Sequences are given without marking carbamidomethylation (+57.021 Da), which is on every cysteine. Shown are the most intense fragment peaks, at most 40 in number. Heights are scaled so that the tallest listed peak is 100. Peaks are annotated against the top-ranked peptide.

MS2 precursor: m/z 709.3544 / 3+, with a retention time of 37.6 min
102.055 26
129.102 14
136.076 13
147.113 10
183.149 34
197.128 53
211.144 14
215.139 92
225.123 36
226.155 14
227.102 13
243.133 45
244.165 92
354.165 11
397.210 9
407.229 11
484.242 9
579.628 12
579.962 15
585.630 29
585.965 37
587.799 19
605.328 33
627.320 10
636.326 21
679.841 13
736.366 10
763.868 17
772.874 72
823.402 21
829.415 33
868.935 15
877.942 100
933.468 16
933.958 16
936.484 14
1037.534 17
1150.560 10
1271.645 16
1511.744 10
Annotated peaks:
147.113: y1 +K
244.165: y2 +P
407.229: y3 +Y
605.328: y5 +PT
736.366: y6 +M
823.402: y7 +S
936.484: y8 +L
1037.534: y9 +T
587.799: y10++ +H
1271.645: y11 +P
636.326: y11++
679.841: y12++ +S
772.874: y14++ +GE
829.415: y15++ +L
877.942: y16++ +P
585.630: y16+++
243.133: b2 +EL
129.102: y1-H2O
226.155: y2-H2O
627.320: y11-H2O++
763.868: y14-H2O++
868.935: y16-H2O++
933.958: y17-NH3++
225.123: b2-H2O
354.165: b3-H2O
102.055: a1
215.139: a2
183.149: PL-CO internal
211.144: PL internal
227.102: EP internal
397.210: EPLG internal
484.242: PLGES internal
136.076: imm Y
585.965: y16+++ isotope
Candidate: ELEPLGESPHTLSMPTYPK (0.99)
Mass error: +0.6 ppm | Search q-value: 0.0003 | Order not fixed by the main ion series: E1-L2, G6-E7, P15-T16

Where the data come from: The sample: run type: standard; material: synthetic tryptic peptide pool. Peptides were fragmented with HCD and the spectra were recorded on Orbitrap Fusion ETD. Source: synthetic peptides.